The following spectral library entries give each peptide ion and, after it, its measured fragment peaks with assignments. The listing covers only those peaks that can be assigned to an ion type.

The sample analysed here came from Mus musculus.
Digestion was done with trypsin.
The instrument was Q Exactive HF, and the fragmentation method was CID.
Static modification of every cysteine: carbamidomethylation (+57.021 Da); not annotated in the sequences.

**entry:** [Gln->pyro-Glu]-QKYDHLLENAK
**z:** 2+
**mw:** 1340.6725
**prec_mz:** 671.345
# MZ	RelativeIntensity	label
403.199	44	b3
461.231	27	y4
518.225	29	b4
574.317	83	y5
598.289	27	b10^2
655.282	45	b5
662.338	40	prec-H2O^2
687.410	39	y6
740.368	22	a6
768.362	26	b6
824.459	52	y7
881.457	90	b7
1102.554	60	y9
1195.578	23	b10
1341.676	1000	prec
END
Estimated probability: 99%

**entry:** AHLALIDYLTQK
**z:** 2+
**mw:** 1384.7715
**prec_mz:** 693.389
# MZ	RelativeIntensity	label
209.101	120	b2
322.182	133	b3
376.217	120	y3
393.222	133	b4
767.395	94	y6
880.476	271	y7
993.558	203	y8
1064.608	183	y9
1177.686	131	y10
1314.738	212	y11
1385.777	1000	prec
END
Estimated probability: 99%

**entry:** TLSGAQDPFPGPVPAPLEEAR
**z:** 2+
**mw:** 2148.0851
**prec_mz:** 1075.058
# MZ	RelativeIntensity	label
412.216	163	b5-H2O
430.237	117	b5
540.275	108	b6-H2O
558.290	326	b6
617.329	261	y5
673.314	903	b7
714.379	678	y6
882.472	828	y8
883.474	905	y8 isotope
899.437	120	b9-H2O
900.414	110	b9-NH3
917.437	828	b9
1078.585	203	y10
1232.676	203	y12
1267.638	238	b13
1476.792	222	y14
1790.937	221	y17
1934.969	1000	y19
END
Estimated probability: 99%